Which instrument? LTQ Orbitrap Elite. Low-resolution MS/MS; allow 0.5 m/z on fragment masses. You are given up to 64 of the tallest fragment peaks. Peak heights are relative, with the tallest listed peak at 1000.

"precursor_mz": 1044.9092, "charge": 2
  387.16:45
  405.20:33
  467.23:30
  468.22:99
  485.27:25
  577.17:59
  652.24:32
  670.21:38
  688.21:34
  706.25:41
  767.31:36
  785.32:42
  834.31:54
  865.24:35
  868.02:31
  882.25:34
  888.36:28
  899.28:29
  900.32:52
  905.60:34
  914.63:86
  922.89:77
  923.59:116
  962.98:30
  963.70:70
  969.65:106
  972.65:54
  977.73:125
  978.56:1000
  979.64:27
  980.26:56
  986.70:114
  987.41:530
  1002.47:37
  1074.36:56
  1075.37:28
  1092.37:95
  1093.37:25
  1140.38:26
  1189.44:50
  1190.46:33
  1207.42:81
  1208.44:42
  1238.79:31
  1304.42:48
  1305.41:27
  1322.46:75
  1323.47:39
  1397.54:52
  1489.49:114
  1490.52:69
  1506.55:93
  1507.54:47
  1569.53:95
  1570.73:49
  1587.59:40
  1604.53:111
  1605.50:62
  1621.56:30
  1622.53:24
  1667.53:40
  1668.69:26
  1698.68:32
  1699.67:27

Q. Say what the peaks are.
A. 387.16 (y3-H2O) | 405.20 (y3) | 467.23 (b4-H2O) | 468.22 (b4-NH3) | 485.27 (b4) | 577.17 (y5) | 652.24 (b5) | 688.21 (y6-H2O) | 706.25 (y6) | 767.31 (b6) | 834.31 (y7) | 865.24 (b7-NH3) | 882.25 (b7) | 899.28 (b8-H3PO4) | 922.89 (b16-H3PO4++) | 980.26 (b8-NH3) | 1074.36 (y9-H2O) | 1092.37 (y9) | 1093.37 (y9 M+1) | 1189.44 (y10-H2O) | 1207.42 (y10) | 1208.44 (y10 M+1) | 1304.42 (y11-H2O) | 1322.46 (y11) | 1323.47 (y11 M+1) | 1506.55 (y13-H3PO4) | 1507.54 (y13-H3PO4 M+1) | 1569.53 (b13) | 1570.73 (b13 M+1) | 1604.53 (y13) | 1605.50 (y13 M+1) | 1621.56 (y14-H3PO4) | 1622.53 (y14-H3PO4 M+1) | 1667.53 (b14-NH3) | 1668.69 (b14-NH3 M+1)

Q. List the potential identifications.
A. QKIDS[Phospho]DDDEEKEGDEEK 0.99

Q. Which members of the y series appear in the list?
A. y3, y5, y6, y7, y9, y10, y11 and y13.

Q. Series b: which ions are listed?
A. b4, b5, b6, b7 and b13.